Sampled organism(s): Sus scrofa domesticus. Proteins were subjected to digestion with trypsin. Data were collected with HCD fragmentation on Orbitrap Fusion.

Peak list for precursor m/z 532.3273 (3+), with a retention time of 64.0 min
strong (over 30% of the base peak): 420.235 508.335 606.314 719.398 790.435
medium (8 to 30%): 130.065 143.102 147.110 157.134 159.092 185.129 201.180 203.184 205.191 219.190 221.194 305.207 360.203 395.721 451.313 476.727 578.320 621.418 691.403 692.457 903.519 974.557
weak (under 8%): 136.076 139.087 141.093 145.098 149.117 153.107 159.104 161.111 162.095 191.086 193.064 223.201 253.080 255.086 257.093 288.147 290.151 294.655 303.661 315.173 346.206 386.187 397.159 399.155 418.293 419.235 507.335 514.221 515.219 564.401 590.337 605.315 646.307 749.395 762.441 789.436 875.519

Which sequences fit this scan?
[iTRAQ8plex]-DWLALAIGK[iTRAQ8plex] (very high)

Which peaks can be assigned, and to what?
157.134	int. LA-CO
159.092	Imm-W
185.129	int. LA
420.235	b(1)
451.313	y(1)
508.335	y(2)
578.320	a(2)
606.314	b(2)
621.418	y(3)
691.403	a(3)
692.457	y(4)
719.398	b(3)
762.441	a(4)
790.435	b(4)
875.519	a(5)
903.519	b(5)
974.557	b(6)

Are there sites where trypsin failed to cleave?
There are none.